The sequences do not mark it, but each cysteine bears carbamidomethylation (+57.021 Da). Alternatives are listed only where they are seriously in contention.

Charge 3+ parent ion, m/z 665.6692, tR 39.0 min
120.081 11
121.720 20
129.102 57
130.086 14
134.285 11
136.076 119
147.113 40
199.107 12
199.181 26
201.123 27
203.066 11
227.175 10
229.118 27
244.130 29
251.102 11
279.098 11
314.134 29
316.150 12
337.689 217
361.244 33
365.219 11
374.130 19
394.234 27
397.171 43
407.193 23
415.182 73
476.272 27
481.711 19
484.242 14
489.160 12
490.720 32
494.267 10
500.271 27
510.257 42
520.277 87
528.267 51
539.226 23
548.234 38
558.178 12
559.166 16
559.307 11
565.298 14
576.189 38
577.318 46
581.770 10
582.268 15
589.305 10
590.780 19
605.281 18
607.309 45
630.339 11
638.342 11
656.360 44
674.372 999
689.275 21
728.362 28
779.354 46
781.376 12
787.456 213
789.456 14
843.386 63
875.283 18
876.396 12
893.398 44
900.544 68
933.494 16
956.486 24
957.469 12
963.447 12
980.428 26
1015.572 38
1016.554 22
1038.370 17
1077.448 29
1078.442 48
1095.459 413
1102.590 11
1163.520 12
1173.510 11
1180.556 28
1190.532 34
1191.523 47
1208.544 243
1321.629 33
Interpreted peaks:
ion	m/z
y1	147.113
y3	361.244
y4	476.272
y5	577.318
y6	674.372
y6^2	337.689
y7	787.456
y7^2	394.234
y8	900.544
y9	1015.572
y10	1102.590
b2	244.130
b3	407.193
b4	520.277
b5	607.309
b7	779.354
b8	893.398
b9	980.428
b9^2	490.720
b10	1095.459
b10^2	548.234
b11	1208.544
b12	1321.629
y1-18	129.102
y1-17	130.086
y5-18	559.307
y6-18	656.360
b9-18^2	481.711
b10-18	1077.448
b10-17	1078.442
b10-18^2	539.226
b11-18	1190.532
b11-17	1191.523
a11	1180.556
internal-PT	199.107
internal-II-28	199.181
internal-LS	201.123
internal-SD	203.066
internal-II	227.175
internal-DI	229.118
internal-DY-28	251.102
internal-DY	279.098
internal-PTD	314.134
internal-SDI	316.150
internal-SGDN	374.130
internal-PTDT	415.182
internal-PTDTI	528.267
imm Y	136.076
Hits:
- KDYLSGDNSDIIPTDTIK	0.99
Elemental formula: C86H139N21O33
Precursor error: +0.7 ppm
Share of listed intensity explained: 84%
Residues the ladder does not order: K1-D2, G6-D7, T16-I17

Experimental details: This one is from Scophthalmus maximus. Conditions of this sample: material: liver lipid droplets; time: 48 hours post-injection; treatment: PBS injection (control). The digest was prepared with trypsin. Fragmentation: HCD; instrument: Q Exactive HF.